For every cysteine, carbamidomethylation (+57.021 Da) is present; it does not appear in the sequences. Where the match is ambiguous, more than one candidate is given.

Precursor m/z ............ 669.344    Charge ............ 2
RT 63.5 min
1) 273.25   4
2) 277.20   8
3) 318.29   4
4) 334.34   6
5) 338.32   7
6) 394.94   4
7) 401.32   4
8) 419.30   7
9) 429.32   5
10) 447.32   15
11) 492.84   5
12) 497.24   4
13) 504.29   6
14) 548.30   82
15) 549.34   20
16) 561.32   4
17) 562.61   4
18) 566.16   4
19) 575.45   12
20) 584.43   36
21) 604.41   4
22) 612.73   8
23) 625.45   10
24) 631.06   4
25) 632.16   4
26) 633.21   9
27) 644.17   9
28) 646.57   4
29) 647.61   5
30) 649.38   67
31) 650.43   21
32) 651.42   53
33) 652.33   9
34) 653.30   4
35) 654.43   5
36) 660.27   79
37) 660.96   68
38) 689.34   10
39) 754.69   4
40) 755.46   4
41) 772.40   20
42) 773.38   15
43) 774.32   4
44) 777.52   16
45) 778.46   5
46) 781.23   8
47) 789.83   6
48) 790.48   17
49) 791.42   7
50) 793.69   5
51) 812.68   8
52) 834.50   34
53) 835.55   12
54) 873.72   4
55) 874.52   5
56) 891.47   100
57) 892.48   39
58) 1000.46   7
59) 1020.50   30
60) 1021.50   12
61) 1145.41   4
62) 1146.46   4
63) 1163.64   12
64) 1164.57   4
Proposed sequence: LGFEGGQTPLYR - 99%
Share of listed intensity explained: 70%
Bonds covered: 9 of 11
Source protein: Large ribosomal subunit protein uL15 (rplO, O51450)
Protein positions: 45-56
Protein's organism: Borreliella burgdorferi
Observed mass: 1336.673 Da
Stretches of unproven order: L1-G2, P9-L10
Fragment assignments:
1) 273.25   4 ?
2) 277.20   8 ?
3) 318.29   4 b3
4) 334.34   6 ?
5) 338.32   7 y2
6) 394.94   4 ?
7) 401.32   4 ?
8) 419.30   7 a4
9) 429.32   5 b4-H2O
10) 447.32   15 b4
11) 492.84   5 ?
12) 497.24   4 ?
13) 504.29   6 b5
14) 548.30   82 y4
15) 549.34   20 y4 isotope
16) 561.32   4 b6
17) 562.61   4 ?
18) 566.16   4 ?
19) 575.45   12 y10-H2O(2+)
20) 584.43   36 y10(2+)
21) 604.41   4 ?
22) 612.73   8 ?
23) 625.45   10 ?
24) 631.06   4 ?
25) 632.16   4 ?
26) 633.21   9 ?
27) 644.17   9 ?
28) 646.57   4 ?
29) 647.61   5 ?
30) 649.38   67 y5
31) 650.43   21 y5 isotope
32) 651.42   53 ?
33) 652.33   9 ?
34) 653.30   4 ?
35) 654.43   5 ?
36) 660.27   79 parent-H2O(2+)
37) 660.96   68 ?
38) 689.34   10 b7
39) 754.69   4 ?
40) 755.46   4 ?
41) 772.40   20 b8-H2O
42) 773.38   15 ?
43) 774.32   4 ?
44) 777.52   16 y6
45) 778.46   5 y6 isotope
46) 781.23   8 ?
47) 789.83   6 ?
48) 790.48   17 b8
49) 791.42   7 b8 isotope
50) 793.69   5 ?
51) 812.68   8 ?
52) 834.50   34 y7
53) 835.55   12 y7 isotope
54) 873.72   4 ?
55) 874.52   5 y8-NH3
56) 891.47   100 y8
57) 892.48   39 y8 isotope
58) 1000.46   7 b10
59) 1020.50   30 y9
60) 1021.50   12 y9 isotope
61) 1145.41   4 ?
62) 1146.46   4 ?
63) 1163.64   12 b11
64) 1164.57   4 b11 isotope

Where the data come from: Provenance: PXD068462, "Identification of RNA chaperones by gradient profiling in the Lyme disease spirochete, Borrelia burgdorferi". Species: Borreliella burgdorferi. The sample: run type: fraction series; strain: B31-5A4; material: cell lysate; medium: BSK-II medium; extract: glycerol gradient 10-40% fraction; fraction: fraction 5. Proteolysis: trypsin. MS/MS on LTQ Orbitrap Velos, fragmentation by CID. The fragment scans are low resolution (about ±0.5 m/z).